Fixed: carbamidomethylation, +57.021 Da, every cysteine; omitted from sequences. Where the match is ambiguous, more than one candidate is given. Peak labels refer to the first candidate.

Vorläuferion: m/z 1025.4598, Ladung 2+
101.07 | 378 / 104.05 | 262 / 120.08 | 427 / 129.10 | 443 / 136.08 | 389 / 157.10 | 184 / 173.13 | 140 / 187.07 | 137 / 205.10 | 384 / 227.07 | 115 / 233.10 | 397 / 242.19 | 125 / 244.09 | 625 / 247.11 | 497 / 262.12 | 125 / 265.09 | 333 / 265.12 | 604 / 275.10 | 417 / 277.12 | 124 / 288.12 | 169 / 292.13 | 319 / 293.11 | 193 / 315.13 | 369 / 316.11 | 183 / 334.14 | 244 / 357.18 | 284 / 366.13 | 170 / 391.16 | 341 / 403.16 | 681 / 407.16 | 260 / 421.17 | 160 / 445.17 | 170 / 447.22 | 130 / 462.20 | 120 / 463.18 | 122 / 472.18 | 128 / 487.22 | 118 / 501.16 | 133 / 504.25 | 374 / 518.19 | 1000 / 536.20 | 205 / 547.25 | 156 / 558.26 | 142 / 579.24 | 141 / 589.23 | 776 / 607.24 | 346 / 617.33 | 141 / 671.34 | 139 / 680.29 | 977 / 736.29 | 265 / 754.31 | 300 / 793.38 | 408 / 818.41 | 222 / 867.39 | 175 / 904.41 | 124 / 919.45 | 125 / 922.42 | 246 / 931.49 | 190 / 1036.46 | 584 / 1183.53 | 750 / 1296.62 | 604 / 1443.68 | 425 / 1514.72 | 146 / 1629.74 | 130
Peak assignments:
ion	m/z
Q immonium	101.07
M immonium	104.05
F immonium	120.08
Y immonium	136.08
internal DA	187.07
internal TM-CO	205.10
internal TM	233.10
internal LK	242.19
internal QD	244.09
internal FN	262.12
y2	265.09
a2	265.12
b2-H2O	275.10
internal GET	288.12
internal YQ	292.13
b2	293.11
internal QDA	315.13
internal DAF	334.14
internal NEL	357.18
y3	366.13
internal FNE	391.16
b3-H2O	403.16
internal YQD	407.16
b3	421.17
internal DAFL	447.22
internal QDAF	462.20
internal LFNE	504.25
b4-H2O	518.19
b4	536.20
a5	579.24
b5-H2O	589.23
b5	607.24
y6	680.29
b6-H2O	736.29
b6	754.31
y7	793.38
b7	867.39
y8-H2O	904.41
y8	922.42
y9	1036.46
y10	1183.53
y11	1296.62
y12	1443.68
y13	1514.72
y14	1629.74
Putative peptide: EYQDAFLFNELKGETMD
Certainty: high, 99%
Modifications: none
Chemical formula: C91H132N20O32S
Calculated mass: 2048.9037 Da
Error: +0.6 ppm
Explained intensity: 82%
Backbone bonds with an ion: 12 of 16
Taxon: Homo sapiens
Precursor neutral mass: 2048.905 Da

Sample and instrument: Organism: Homo sapiens. The sample: material: bladder tissue; method: LC-MS/MS, Q Exactive HF. Fragmentation used: HCD.